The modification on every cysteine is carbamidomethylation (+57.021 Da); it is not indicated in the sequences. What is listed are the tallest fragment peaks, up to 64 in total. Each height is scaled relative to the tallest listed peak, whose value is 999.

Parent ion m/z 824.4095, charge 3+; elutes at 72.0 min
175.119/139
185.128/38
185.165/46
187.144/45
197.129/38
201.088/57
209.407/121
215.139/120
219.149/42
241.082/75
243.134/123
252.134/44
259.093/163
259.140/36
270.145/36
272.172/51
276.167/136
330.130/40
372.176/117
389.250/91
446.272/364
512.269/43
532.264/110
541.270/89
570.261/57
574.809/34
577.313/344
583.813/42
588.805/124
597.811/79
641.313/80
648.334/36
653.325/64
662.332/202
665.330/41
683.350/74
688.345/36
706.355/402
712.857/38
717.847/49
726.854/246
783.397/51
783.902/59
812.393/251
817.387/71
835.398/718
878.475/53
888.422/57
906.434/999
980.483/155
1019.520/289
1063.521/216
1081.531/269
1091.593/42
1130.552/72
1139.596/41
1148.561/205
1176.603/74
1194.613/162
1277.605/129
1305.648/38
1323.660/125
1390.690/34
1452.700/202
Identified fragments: 175.119 y_1, 185.128 int LA, 187.144 int TL-CO, 197.129 int TL-H2O, 201.088 int AE, 215.139 int TL, 241.082 int EE-H2O, 243.134 int IE, 252.134 int PAT-H2O, 259.093 int EE, 259.140 y_2-NH3, 270.145 int PAT, 276.167 y_2, 330.130 int AEE, 372.176 int LEE, 389.250 y_3, 446.272 y_4, 512.269 int PATLE, 532.264 b_10-H2O++, 541.270 b_10++, 570.261 b_5, 577.313 y_5, 588.805 b_11-H2O++, 597.811 b_11++, 641.313 int PATLEE, 653.325 b_12-H2O++, 662.332 b_12++, 683.350 b_6, 688.345 y_6-H2O, 706.355 y_6, 717.847 b_13-H2O++, 726.854 b_13++, 783.397 b_14++, 783.902 b_14++ iso1, 812.393 b_7, 817.387 y_7-H2O, 835.398 y_7, 888.422 y_8-H2O, 906.434 y_8, 980.483 b_9, 1019.520 y_9, 1063.521 b_10-H2O, 1081.531 b_10, 1130.552 y_10-H2O, 1148.561 y_10, 1176.603 b_11-H2O, 1194.613 b_11, 1277.605 y_11, 1305.648 b_12-H2O, 1323.660 b_12, 1390.690 y_12, 1452.700 b_13
Likeliest peptide: FGLN[Deamidated]HIEPATLEELAEEMGLTR [90%]
Mass error: +0.7 ppm
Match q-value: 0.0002
From protein: RNA polymerase sigma factor RpoS (rpoS, Q0K953)
Position in protein: 342-363
Measured neutral mass: 2470.207 Da
Order taken from the database: F1-H5, P8-A9

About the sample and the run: The sample is from Cupriavidus necator H16. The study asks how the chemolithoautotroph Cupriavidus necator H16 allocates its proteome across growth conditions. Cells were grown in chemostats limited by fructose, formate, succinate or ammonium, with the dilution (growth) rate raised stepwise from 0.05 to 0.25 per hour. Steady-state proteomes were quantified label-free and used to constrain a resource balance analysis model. Sample details: strain: H16 (DSM 428); genome: GCA_000009285.2; material: whole cells; setting: chemostat steady state; medium: minimal medium, ammonium limitation (fructose carbon source); dilution rate: 0.20 per hour. Peptides were generated by digestion with trypsin. Recorded with HCD fragmentation (instrument: Q Exactive HF).